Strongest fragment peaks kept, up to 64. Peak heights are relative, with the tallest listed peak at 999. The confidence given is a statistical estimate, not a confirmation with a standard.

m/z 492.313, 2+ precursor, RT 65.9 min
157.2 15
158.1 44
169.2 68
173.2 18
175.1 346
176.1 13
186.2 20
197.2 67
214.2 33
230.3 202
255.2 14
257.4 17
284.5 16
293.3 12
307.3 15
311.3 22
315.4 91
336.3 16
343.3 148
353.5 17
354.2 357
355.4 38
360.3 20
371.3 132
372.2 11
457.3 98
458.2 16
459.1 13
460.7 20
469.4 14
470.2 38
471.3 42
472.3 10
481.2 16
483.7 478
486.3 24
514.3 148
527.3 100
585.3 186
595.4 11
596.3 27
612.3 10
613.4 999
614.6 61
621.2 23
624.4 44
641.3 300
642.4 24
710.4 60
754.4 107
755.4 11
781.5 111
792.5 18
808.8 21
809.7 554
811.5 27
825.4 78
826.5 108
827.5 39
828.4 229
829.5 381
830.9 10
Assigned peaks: 175.1 (y1 +R), 371.3 (y3 +PV), 470.2 (y4 +V), 527.3 (y5 +G), 641.3 (y6 +N), 343.3 (b1 +(+229.16)-L), 457.3 (b2 +N), 514.3 (b3 +G), 613.4 (b4 +V), 710.4 (b5 +P), 809.7 (b6 +V), 158.1 (y1-NH3), 354.2 (y3-NH3), 624.4 (y6-NH3), 596.3 (b4-NH3), 315.4 (a1), 486.3 (a3), 781.5 (a6), 483.7 (p-H2O²⁺), 355.4 (y3-NH3+i), 372.2 (y3+i), 458.2 (b2+i), 642.4 (y6+i)
Suggested sequence: (+229.16)-LNGVPVR
P(correct): 99%
Mods: a TMT 6/10/11-plex tag on the N-terminus | Molecular formula: C41[13C]4H79N12[15N]O11 | Monoisotopic mass: 982.6127 Da | Share of listed intensity explained: 67% | Bond coverage: 6 of 6 | Taxon: Paratrimastix pyriformis | Observed mass: 982.611 Da | Residues the ladder does not order: none

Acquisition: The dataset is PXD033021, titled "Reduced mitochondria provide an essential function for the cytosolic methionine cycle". Organism of origin: Paratrimastix pyriformis. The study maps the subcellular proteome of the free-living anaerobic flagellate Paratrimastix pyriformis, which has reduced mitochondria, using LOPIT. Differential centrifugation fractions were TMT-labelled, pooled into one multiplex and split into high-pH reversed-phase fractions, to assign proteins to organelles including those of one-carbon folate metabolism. Experimental condition: material: cells; tmt channels: differential centrifugation subcellular fractions (LOPIT). The protease here was trypsin. Instrument: Orbitrap Fusion; fragmentation: CID. Fragment masses are of low resolution, good to about 0.5 m/z.